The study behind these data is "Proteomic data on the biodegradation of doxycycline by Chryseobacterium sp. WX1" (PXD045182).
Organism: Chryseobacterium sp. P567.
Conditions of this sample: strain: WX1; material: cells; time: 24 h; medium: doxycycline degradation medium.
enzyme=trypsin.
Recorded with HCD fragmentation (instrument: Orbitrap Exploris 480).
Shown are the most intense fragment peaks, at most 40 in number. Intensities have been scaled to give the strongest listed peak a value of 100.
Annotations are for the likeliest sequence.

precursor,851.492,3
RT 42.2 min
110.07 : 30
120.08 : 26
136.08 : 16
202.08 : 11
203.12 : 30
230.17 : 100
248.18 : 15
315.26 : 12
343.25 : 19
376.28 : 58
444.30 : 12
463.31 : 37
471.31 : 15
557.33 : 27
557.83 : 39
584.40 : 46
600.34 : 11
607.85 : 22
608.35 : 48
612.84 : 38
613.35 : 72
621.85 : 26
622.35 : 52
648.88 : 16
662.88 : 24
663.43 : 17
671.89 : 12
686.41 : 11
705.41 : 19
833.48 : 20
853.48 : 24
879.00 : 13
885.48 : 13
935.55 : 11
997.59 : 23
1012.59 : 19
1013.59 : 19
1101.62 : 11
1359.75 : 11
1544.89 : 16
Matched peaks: y1 +K(tmt) at 376.28, b2 +(tmt)-TL at 444.30, H immonium at 110.07, tag ion at 230.17
Proposed peptide: (tmt)-TLVSLMHANNEIGNIINLK(tmt)
Conf.: 25%
Other candidates: (tmt)-LGIIGC(cam)GWLGNHLAERLSK(tmt), probability 20%; other, probability 55%
Measured neutral mass: 2551.454 Da